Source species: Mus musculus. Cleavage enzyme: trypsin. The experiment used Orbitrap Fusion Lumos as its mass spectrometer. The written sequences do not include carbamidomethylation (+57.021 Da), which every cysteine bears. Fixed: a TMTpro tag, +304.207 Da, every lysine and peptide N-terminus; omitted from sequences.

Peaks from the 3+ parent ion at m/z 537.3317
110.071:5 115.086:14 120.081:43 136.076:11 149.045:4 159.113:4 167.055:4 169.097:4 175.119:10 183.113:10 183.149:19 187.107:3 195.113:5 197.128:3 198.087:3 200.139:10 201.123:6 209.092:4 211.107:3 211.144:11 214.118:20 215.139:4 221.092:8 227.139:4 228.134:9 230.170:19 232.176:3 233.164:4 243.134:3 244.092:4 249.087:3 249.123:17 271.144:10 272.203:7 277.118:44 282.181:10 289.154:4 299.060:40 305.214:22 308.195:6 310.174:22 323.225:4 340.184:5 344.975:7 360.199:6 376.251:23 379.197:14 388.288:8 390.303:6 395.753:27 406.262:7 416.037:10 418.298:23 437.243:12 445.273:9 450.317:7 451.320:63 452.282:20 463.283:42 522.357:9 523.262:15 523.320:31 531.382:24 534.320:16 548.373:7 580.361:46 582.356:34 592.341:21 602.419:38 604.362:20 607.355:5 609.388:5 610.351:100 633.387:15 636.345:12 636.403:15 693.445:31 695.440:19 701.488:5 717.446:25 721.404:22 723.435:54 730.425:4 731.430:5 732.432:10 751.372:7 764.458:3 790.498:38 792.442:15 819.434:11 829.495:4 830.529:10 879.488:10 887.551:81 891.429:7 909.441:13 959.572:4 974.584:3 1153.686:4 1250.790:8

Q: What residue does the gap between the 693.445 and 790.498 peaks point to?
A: The residue mass of proline (P) is 97.053, which matches the gap of 97.053.

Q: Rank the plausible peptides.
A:
#1 ASFIPPLEK - 99%

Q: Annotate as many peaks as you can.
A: 120.081 imm. F, 305.214 tag ion, 308.195 internal-IPP, 340.184 internal-PLE, 376.251 b1, 395.753 y4²⁺, 445.273 b2-H2O, 451.320 y1, 463.283 b2, 580.361 y2, 582.356 a3, 592.341 b3-H2O, 610.351 b3, 693.445 y3, 695.440 a4, 723.435 b4, 790.498 y4, 887.551 y5

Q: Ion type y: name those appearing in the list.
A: y1, y2, y3, y4 and y5.

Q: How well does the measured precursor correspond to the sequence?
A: Calculation gives m/z 537.3318, hence an error of -0.2 ppm.

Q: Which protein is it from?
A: Pigment epithelium-derived factor (SERPINF1, Q95121, Bos taurus), residues 150 to 158.

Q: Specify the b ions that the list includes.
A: b1, b2, b3 and b4.